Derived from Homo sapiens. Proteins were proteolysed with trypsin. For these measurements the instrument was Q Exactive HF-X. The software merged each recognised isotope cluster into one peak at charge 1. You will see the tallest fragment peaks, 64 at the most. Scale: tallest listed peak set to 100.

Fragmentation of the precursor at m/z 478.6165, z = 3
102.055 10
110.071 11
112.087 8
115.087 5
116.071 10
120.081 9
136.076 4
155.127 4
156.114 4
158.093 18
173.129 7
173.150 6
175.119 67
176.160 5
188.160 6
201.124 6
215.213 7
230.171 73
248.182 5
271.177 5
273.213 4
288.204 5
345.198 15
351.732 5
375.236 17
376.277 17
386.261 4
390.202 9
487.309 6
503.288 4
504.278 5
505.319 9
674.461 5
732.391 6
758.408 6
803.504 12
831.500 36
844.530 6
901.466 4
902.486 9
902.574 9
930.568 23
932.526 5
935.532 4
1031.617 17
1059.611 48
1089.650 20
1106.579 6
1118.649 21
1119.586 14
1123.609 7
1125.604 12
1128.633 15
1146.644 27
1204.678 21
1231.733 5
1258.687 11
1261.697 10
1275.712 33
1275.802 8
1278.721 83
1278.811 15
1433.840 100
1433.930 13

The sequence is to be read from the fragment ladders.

A precursor at m/z 478.6165 with charge 3+ means a neutral mass of 1432.828 Da.

y ladder, read from the C-terminal end, beginning with water plus a proton (19.018):
y1 175.119: +156.101 = R
y2 288.204: +113.085 = L/I
y3 375.236: +87.032 = S
y4 504.278: +129.042 = E
y6 732.391: +228.113 = a gap, perhaps D + L/I, or E + V, or M + P
y7 1089.650: +357.259 = K(+229.16)
What remains between the final y ion and the whole peptide (MH+)? 344.18 = D with the terminal +229.16

b series, read from the N-terminus, starting from a proton (1.007):
b1 345.198: +344.191 = D with the terminal +229.16
b3 831.500: +486.302 = a gap, perhaps E + K(+229.16)
b4 930.568: +99.068 = V
b5 1059.611: +129.043 = E
b6 1146.644: +87.033 = S
Last b ion to MH+ minus water: 269.18 = a gap, perhaps L/I + R

Given the precursor mass, the b ion at 831.500 and the y ion at 732.391 break bonds that are 129.05 apart: E

The peptide comes out as [TMT6plex]-DK[TMT6plex]EVESLR, calculated mass 1432.829 Da. The ladders do not distinguish L from I.

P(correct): 0.99
Identified fragments: immonium E (102.055) | immonium R-NH3 (112.087) | y1-NH3 (158.093) | y1 (175.119) | cleaved tag (230.171) | y2-NH3 (271.177) | y2 (288.204) | b1 (345.198) | b2++ (351.732) | y3 (375.236) | y4 (504.278) | a2 (674.461) | y6 (732.391) | a3 (803.504) | b3 (831.500) | a4 (902.574) | b4 (930.568) | a5 (1031.617) | b5 (1059.611) | y7 (1089.650) | a6 (1118.649) | b6-H2O (1128.633) | b6 (1146.644) | precursor (1433.840)